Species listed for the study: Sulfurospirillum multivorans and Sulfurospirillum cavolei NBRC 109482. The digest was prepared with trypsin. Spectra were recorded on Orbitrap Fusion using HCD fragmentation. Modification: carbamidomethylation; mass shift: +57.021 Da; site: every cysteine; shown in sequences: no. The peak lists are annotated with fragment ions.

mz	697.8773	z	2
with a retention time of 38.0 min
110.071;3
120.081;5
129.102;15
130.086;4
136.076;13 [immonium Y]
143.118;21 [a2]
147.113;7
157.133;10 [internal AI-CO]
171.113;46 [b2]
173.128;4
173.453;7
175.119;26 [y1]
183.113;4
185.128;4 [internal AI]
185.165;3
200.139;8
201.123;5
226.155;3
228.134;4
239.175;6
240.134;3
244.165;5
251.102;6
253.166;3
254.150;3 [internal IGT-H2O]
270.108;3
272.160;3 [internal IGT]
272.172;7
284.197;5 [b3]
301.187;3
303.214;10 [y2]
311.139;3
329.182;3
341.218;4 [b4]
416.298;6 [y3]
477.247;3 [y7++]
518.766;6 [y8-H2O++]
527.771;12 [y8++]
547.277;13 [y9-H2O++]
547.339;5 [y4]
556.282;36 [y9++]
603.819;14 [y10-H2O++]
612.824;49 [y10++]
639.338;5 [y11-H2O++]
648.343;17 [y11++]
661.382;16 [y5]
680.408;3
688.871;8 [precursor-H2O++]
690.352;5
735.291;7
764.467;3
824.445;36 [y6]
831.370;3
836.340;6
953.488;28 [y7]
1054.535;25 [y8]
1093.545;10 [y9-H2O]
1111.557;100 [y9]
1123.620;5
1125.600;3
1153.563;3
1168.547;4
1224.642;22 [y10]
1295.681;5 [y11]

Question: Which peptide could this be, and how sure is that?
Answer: VAIGTEYNMIKR, probability 99%

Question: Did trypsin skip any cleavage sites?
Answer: 1, namely after K11.